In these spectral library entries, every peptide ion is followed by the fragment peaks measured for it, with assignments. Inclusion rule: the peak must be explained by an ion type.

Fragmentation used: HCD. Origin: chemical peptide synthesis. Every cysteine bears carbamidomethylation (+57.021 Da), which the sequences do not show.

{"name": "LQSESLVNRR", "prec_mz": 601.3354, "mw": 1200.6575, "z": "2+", "msms": [
  {"peak_mz": 112.087, "i": 18, "ion": "R-NH3 immonium"},
  {"peak_mz": 175.119, "i": 70, "ion": "y1+"},
  {"peak_mz": 198.086, "i": 6, "ion": "int QS-H2O"},
  {"peak_mz": 214.155, "i": 6, "ion": "a2+"},
  {"peak_mz": 216.098, "i": 6, "ion": "int QS"},
  {"peak_mz": 217.082, "i": 6, "ion": "int SE"},
  {"peak_mz": 225.123, "i": 28, "ion": "b2-NH3+"},
  {"peak_mz": 242.150, "i": 63, "ion": "b2+"},
  {"peak_mz": 304.113, "i": 5, "ion": "int SES"},
  {"peak_mz": 311.171, "i": 7, "ion": "b3-H2O+"},
  {"peak_mz": 372.727, "i": 55, "ion": "y6++"},
  {"peak_mz": 428.237, "i": 28, "ion": "y3-NH3+"},
  {"peak_mz": 437.250, "i": 6, "ion": "y7++"},
  {"peak_mz": 445.261, "i": 7, "ion": "y3+"},
  {"peak_mz": 480.765, "i": 18, "ion": "y8++"},
  {"peak_mz": 527.302, "i": 34, "ion": "y4-NH3+"},
  {"peak_mz": 535.789, "i": 20, "ion": "y9-H2O++"},
  {"peak_mz": 536.284, "i": 25, "ion": "y9-NH3++"},
  {"peak_mz": 544.335, "i": 7, "ion": "y4+"},
  {"peak_mz": 544.794, "i": 41, "ion": "y9++"},
  {"peak_mz": 592.332, "i": 31, "ion": "prec-H2O++"},
  {"peak_mz": 640.394, "i": 13, "ion": "y5-NH3+"},
  {"peak_mz": 727.422, "i": 40, "ion": "y6-NH3+"},
  {"peak_mz": 744.447, "i": 13, "ion": "y6+"},
  {"peak_mz": 856.466, "i": 18, "ion": "y7-NH3+"},
  {"peak_mz": 942.521, "i": 5, "ion": "y8-H2O+"},
  {"peak_mz": 943.497, "i": 100, "ion": "y8-NH3+"},
  {"peak_mz": 960.523, "i": 31, "ion": "y8+"},
  {"peak_mz": 1027.559, "i": 10, "ion": "b9+"},
  {"peak_mz": 1071.558, "i": 13, "ion": "y9-NH3+"}
]}
Assignment confidence: 0.99

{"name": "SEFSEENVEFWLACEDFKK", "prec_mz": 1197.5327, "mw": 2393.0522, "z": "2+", "msms": [
  {"peak_mz": 217.082, "i": 15, "ion": "b2+"},
  {"peak_mz": 275.206, "i": 13, "ion": "y2+"},
  {"peak_mz": 364.150, "i": 23, "ion": "b3+"},
  {"peak_mz": 422.276, "i": 26, "ion": "y3+"},
  {"peak_mz": 472.203, "i": 13, "ion": "int EENV"},
  {"peak_mz": 537.305, "i": 17, "ion": "y4+"},
  {"peak_mz": 580.225, "i": 18, "ion": "b5+"},
  {"peak_mz": 666.341, "i": 14, "ion": "y5+"},
  {"peak_mz": 709.261, "i": 16, "ion": "b6+"},
  {"peak_mz": 826.374, "i": 44, "ion": "y6+"},
  {"peak_mz": 897.412, "i": 92, "ion": "y7+"},
  {"peak_mz": 907.926, "i": 12, "ion": "y14++"},
  {"peak_mz": 922.374, "i": 52, "ion": "b8+"},
  {"peak_mz": 1010.496, "i": 76, "ion": "y8+"},
  {"peak_mz": 1015.958, "i": 21, "ion": "y16++"},
  {"peak_mz": 1051.415, "i": 21, "ion": "b9+"},
  {"peak_mz": 1089.497, "i": 55, "ion": "y17++"},
  {"peak_mz": 1179.550, "i": 12, "ion": "y9-NH3+"},
  {"peak_mz": 1188.528, "i": 52, "ion": "prec-H2O++"},
  {"peak_mz": 1343.646, "i": 61, "ion": "y10+"},
  {"peak_mz": 1472.685, "i": 100, "ion": "y11+"},
  {"peak_mz": 1571.758, "i": 28, "ion": "y12+"},
  {"peak_mz": 1685.790, "i": 35, "ion": "y13+"},
  {"peak_mz": 1814.840, "i": 15, "ion": "y14+"}
]}
Assignment confidence: 0.99